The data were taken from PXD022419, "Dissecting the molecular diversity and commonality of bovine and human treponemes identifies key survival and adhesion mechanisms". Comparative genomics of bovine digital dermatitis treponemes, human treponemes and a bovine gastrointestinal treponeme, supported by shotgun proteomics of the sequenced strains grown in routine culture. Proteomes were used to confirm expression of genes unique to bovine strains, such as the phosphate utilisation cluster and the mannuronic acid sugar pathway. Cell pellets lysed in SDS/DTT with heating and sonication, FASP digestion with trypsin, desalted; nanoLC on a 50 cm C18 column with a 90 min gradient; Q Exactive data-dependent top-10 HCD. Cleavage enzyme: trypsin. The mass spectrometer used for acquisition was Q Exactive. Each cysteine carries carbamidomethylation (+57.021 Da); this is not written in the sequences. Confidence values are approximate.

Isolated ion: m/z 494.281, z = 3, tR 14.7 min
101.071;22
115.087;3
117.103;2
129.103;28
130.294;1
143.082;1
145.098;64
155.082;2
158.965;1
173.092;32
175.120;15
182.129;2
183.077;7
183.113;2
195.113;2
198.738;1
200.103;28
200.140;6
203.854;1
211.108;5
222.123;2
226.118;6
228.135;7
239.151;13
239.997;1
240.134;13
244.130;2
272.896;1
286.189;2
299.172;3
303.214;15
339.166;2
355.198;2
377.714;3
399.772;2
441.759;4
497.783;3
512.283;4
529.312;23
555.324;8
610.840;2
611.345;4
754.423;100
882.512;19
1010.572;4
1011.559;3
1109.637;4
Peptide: TAAQVQKPQPEKR
Match probability: 0.99
Modifications: none; Calculated monoisotopic mass: 1479.8158 Da; Bonds covered: 9 of 12; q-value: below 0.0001; Precursor neutral mass: 1479.821 Da
Fragment matches: 175.120 = y1, 303.214 = y2, 529.312 = y4, 754.423 = y6, 377.714 = y6^2+, 882.512 = y7, 441.759 = y7^2+, 1010.572 = y8, 1109.637 = y9, 555.324 = y9^2+, 173.092 = b2, 244.130 = b3, 286.189 = y2-NH3, 512.283 = y4-NH3, 610.840 = y10-NH3^2+, 155.082 = b2-H2O, 226.118 = b3-H2O, 355.198 = b7-H2O^2+, 145.098 = a2, 115.087 = int. AA-CO, 143.082 = int. AA, 200.103 = int. AQ, 200.140 = int. QV-CO, 228.135 = int. QV, 299.172 = int. AQV, 101.071 = immonium Q